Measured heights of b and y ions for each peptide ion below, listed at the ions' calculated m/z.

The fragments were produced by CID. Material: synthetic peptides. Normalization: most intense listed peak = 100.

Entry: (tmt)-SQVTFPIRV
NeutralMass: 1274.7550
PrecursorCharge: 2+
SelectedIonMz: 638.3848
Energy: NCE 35
peaks:
  1002.582: 33  # b7
  959.567: 22  # y8
  831.509: 22  # y7
  792.445: 100  # b5
  732.440: 44  # y6
  645.377: 33  # b4
  631.393: 11  # y5
  579.845: 89  # b8 2+
  544.329: 33  # b3
  484.324: 22  # y4
  445.261: 33  # b2
  387.271: 11  # y3
  317.202: 11  # b1

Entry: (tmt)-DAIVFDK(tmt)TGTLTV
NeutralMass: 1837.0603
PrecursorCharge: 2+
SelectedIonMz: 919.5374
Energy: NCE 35
peaks:
  1506.857: 1  # b10
  1493.878: 15  # y12
  1422.841: 10  # y11
  1405.809: 2  # b9
  1348.788: 2  # b8
  1309.756: 36  # y10
  1247.740: 8  # b7
  1210.688: 34  # y9
  1063.620: 20  # y8
  948.593: 82  # y7
  890.482: 100  # b6
  860.998: 86  # b12 2+
  810.474: 67  # b11 2+
  775.455: 18  # b5
  753.932: 79  # b10 2+
  747.442: 4  # y12 2+
  711.924: 4  # y11 2+
  703.408: 42  # b9 2+
  674.897: 21  # b8 2+
  628.387: 40  # b4
  624.374: 19  # b7 2+
  591.335: 1  # y6
  529.318: 47  # b3
  416.234: 31  # b2
  345.197: 25  # b1

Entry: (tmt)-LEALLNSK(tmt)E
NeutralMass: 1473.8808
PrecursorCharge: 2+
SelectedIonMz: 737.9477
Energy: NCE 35
peaks:
  1132.641: 57  # y8
  1003.599: 71  # y7
  970.577: 12  # b7
  932.561: 47  # y6
  883.545: 30  # b6
  819.477: 73  # y5
  769.502: 52  # b5
  706.393: 78  # y4
  664.421: 100  # b8 2+
  656.418: 90  # b4
  592.350: 35  # y3
  566.824: 1  # y8 2+
  543.334: 61  # b3
  505.318: 17  # y2
  472.297: 75  # b2
  343.254: 33  # b1

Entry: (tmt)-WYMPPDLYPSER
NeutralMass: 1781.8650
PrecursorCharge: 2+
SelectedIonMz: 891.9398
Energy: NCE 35
peaks:
  1608.761: 5  # b11
  1367.630: 27  # y11
  1295.633: 13  # b8
  1204.567: 24  # y10
  1132.570: 7  # b7
  1073.526: 98  # y9
  1019.486: 58  # b6
  976.473: 9  # y8
  879.421: 5  # y7
  807.406: 3  # b4
  764.394: 100  # y6
  710.353: 73  # b3
  651.310: 5  # y5
  602.787: 5  # y10 2+
  579.313: 56  # b2
  537.267: 1  # y9 2+
  488.246: 10  # y4
  416.250: 21  # b1

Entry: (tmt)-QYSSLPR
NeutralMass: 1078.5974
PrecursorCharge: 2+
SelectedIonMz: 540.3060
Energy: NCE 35
peaks:
  905.493: 15  # b6
  808.440: 100  # b5
  722.383: 4  # y6
  695.356: 55  # b4
  608.324: 17  # b3
  559.320: 5  # y5
  521.292: 27  # b2
  472.288: 21  # y4
  385.256: 8  # y3
  361.695: 3  # y6 2+
  358.229: 2  # b1
  280.164: 2  # y5 2+
  272.172: 17  # y2
  175.119: 17  # y1

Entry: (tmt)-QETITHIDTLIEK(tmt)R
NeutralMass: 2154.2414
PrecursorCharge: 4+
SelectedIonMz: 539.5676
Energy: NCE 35
peaks:
  939.510: 2  # b6
  812.443: 16  # b12 2+
  802.451: 23  # b5
  784.472: 11  # y11 2+
  747.922: 5  # b11 2+
  727.930: 37  # y10 2+
  701.403: 22  # b4
  691.380: 7  # b10 2+
  677.406: 55  # y9 2+
  661.419: 9  # y3
  661.051: 5  # b13 3+
  634.838: 9  # b9 2+
  608.877: 100  # y8 2+
  600.014: 5  # y13 3+
  588.319: 19  # b3
  584.314: 17  # b8 2+
  557.000: 17  # y12 3+
  552.335: 47  # y7 2+
  532.377: 3  # y2
  526.801: 10  # b7 2+
  523.317: 41  # y11 3+
  494.821: 38  # y6 2+
  487.271: 17  # b2
  485.622: 43  # y10 3+
  470.258: 32  # b6 2+
  451.940: 57  # y9 3+
  444.297: 4  # y5 2+
  387.755: 2  # y4 2+
  368.559: 1  # y7 3+
  358.229: 5  # b1
  331.213: 1  # y3 2+
  330.217: 2  # y6 3+
  266.692: 41  # y2 2+
  175.119: 5  # y1

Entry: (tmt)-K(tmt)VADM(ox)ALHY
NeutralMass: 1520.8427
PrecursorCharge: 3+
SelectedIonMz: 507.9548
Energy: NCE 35
peaks:
  670.892: 11  # b8 2+
  650.297: 4  # y5
  602.362: 100  # b7 2+
  587.428: 1  # b1
  545.820: 17  # b6 2+
  436.784: 36  # b4 2+
  432.224: 16  # y3
  379.270: 2  # b3 2+
  319.140: 19  # y2
  294.218: 2  # b1 2+

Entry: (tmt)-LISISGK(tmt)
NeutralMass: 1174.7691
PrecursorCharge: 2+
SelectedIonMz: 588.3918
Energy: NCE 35
peaks:
  833.529: 83  # y6
  800.508: 4  # b6
  743.486: 17  # b5
  720.445: 100  # y5
  656.454: 23  # b4
  633.413: 27  # y4
  543.370: 36  # b3
  520.329: 69  # y3
  456.338: 58  # b2
  433.297: 26  # y2
  376.276: 9  # y1
  343.254: 73  # b1

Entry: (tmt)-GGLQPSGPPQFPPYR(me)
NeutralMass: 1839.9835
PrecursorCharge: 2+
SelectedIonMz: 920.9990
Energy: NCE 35
peaks:
  1652.863: 5  # b14
  1554.806: 4  # y14
  1497.785: 2  # y13
  1392.747: 1  # b12
  1384.701: 7  # y12
  1295.695: 36  # b11
  1256.642: 100  # y11
  1159.589: 7  # y10
  1148.626: 12  # b10
  1072.557: 15  # y9
  1020.568: 1  # b9
  1015.536: 20  # y8
  826.462: 20  # b7
  821.430: 3  # y6
  777.907: 1  # y14 2+
  769.441: 10  # b6
  749.396: 3  # y13 2+
  693.372: 8  # y5
  692.854: 1  # y12 2+
  682.409: 2  # b5
  628.825: 1  # y11 2+
  585.356: 68  # b4
  546.303: 22  # y4
  508.272: 1  # y8 2+
  459.745: 1  # y7 2+
  457.297: 21  # b3
  449.251: 2  # y3
  344.213: 8  # b2
  287.192: 3  # b1